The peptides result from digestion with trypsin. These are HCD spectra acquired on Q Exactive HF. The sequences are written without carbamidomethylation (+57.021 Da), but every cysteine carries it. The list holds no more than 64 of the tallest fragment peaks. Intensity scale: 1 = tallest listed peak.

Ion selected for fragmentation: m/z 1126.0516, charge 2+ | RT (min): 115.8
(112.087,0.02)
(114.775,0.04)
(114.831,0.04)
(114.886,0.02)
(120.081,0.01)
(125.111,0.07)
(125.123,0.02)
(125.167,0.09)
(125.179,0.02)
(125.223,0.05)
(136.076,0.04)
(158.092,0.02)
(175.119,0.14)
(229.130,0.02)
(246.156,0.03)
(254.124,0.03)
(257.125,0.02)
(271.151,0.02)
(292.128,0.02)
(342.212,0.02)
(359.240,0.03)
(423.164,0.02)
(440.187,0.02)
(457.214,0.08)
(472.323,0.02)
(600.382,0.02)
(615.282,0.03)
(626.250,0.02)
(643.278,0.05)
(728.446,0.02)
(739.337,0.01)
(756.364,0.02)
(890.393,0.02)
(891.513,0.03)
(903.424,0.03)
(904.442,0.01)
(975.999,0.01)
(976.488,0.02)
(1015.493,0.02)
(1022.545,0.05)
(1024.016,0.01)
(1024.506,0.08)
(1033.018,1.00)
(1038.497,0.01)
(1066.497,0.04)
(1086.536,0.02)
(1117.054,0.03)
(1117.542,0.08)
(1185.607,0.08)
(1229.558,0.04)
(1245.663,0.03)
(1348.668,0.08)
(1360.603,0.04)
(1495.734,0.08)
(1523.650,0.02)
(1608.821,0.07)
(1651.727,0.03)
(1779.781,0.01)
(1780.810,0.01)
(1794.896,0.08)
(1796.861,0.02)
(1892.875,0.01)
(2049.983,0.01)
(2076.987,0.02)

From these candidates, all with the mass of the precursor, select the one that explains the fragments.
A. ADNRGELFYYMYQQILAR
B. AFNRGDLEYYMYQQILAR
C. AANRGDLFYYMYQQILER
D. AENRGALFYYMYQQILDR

ADNRGELFYYMYQQILAR, option A.

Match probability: 99%
Peaks accounted for:
y1	175.12
y2	246.16
y3	359.24
y4	472.32
y5	600.38
y6	728.45
y7	891.51
y8	1022.55
y9	1185.61
y10	1348.67
y11	1495.73
y12	1608.82
y14	1794.90
y15^2	976.00
y16^2	1033.02
b4	457.21
b6	643.28
b7	756.36
b8	903.42
b9	1066.50
b10	1229.56
b10^2	615.28
b11	1360.60
b12	1523.65
b13	1651.73
b14	1779.78
b14^2	890.39
b15	1892.88
b17	2076.99
y1-NH3	158.09
y2-NH3	229.13
y3-NH3	342.21
y16-H2O^2	1024.02
y16-NH3^2	1024.51
b4-NH3	440.19
b6-NH3	626.25
b7-NH3	739.34
a9	1038.50
p-H2O^2	1117.05
p-NH3^2	1117.54
int QQ	257.13
int NR	271.15
int YQ	292.13
imm. R-NH3	112.09
imm. F	120.08
imm. Y	136.08